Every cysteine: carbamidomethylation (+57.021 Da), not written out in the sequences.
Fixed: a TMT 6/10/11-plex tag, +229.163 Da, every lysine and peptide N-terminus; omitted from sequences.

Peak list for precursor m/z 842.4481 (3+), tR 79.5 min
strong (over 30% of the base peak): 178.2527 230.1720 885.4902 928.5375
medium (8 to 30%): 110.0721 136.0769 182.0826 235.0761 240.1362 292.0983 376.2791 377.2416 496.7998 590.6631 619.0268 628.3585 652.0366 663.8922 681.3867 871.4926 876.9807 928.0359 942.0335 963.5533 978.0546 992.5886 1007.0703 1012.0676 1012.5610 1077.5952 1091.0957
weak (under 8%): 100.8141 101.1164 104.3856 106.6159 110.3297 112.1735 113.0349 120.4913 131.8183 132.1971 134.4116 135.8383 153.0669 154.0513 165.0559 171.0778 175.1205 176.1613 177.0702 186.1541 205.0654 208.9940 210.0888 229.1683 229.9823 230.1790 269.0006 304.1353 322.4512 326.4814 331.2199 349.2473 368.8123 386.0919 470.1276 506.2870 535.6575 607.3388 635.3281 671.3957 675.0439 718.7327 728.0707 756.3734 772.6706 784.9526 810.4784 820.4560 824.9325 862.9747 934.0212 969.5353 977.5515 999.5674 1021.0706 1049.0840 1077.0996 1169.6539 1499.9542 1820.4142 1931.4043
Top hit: FEEKPPRPESNLASM[Oxidation]GVY
Assignment confidence: 99%
Mods: oxidation on M15
Calculated monoisotopic mass: 2524.3038 Da
Error: +7.4 ppm
Matched intensity: 35%
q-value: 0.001
Protein match: Glucose-1-phosphate adenylyltransferase (glgC, B8G1G5)
Protein positions: 178-195
Species: Desulfitobacterium hafniense
Peptide ends: one end was not made by the enzyme
Residues the ladder does not order: P5-E9, S10-N11, M15-V17
Peaks accounted for: Y immonium (136.0769) | y1+ (182.0826) | cleaved tag (230.1720) | int. SM[Oxidation]G (292.0983) | int. M[Oxidation]GV (304.1353) | a1+ (349.2473) | b1+ (377.2416) | b4++ (496.7998) | b2+ (506.2870) | a3+ (607.3388) | b3+ (635.3281) | y7+ (756.3734) | b9++ (784.9526) | b11-NH3++ (876.9807) | b11++ (885.4902) | b12++ (942.0335) | b13++ (977.5515) | b13++ isotope (978.0546) | b4+ (992.5886) | b14-H2O++ (1012.0676) | b14-NH3++ (1012.5610) | b14++ (1021.0706)

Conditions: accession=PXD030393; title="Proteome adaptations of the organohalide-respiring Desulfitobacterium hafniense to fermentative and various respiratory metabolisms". Sample from Desulfitobacterium hafniense DCB-2. Conditions of this sample: strain: DCB-2; material: cells; extract: OFF-Gel peptide fraction; fraction: 02. Proteins were cut into peptides with trypsin. Instrument: Orbitrap Fusion Lumos; fragmentation: HCD.